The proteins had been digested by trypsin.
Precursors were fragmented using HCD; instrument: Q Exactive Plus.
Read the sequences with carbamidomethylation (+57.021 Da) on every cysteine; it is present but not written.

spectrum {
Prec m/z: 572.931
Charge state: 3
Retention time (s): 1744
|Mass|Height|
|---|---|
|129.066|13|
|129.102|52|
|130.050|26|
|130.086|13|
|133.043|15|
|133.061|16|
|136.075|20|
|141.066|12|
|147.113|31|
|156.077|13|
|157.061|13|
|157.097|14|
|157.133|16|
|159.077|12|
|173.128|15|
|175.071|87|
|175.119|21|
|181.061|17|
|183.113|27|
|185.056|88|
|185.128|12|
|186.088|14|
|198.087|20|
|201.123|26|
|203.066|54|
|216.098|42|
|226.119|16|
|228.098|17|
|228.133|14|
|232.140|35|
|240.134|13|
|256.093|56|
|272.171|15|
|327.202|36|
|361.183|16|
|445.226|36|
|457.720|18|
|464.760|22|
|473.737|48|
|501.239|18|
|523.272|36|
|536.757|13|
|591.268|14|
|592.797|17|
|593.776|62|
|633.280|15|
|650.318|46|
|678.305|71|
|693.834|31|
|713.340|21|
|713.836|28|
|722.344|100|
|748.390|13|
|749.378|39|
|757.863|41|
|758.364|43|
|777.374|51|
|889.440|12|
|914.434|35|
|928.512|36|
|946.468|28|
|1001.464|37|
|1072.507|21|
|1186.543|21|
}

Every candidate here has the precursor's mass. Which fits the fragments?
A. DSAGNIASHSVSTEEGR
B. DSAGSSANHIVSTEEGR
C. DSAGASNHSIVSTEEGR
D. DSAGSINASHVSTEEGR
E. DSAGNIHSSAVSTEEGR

D = DSAGSINASHVSTEEGR. The matched b and y ions number 12 for A, 11 for B, 10 for C, 19 for D and 10 for E.

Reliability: almost certain
Fragment matches: {"AG internal": 129.066, "SA-H2O internal": 141.066, "SA internal": 159.077, "SI-CO internal": 173.128, "a2": 175.071, "y1": 175.119, "SI-H2O internal": 183.113, "b2-H2O": 185.056, "NA internal": 186.088, "SAG-H2O internal": 198.087, "SI internal": 201.123, "b2": 203.066, "SAG internal": 216.098, "IN internal": 228.133, "y2": 232.140, "b3-H2O": 256.093, "y3": 361.183, "y8(2+)": 457.720, "y9(2+)": 501.239, "y10(2+)": 536.757, "y5": 591.268, "y11(2+)": 593.776, "y12(2+)": 650.318, "y6": 678.305, "y13(2+)": 693.834, "y14-H2O(2+)": 713.340, "y14-NH3(2+)": 713.836, "y14(2+)": 722.344, "y15(2+)": 757.863, "y15(2+) M+1": 758.364, "y7": 777.374, "y8": 914.434, "y9": 1001.464, "y10": 1072.507, "y11": 1186.543}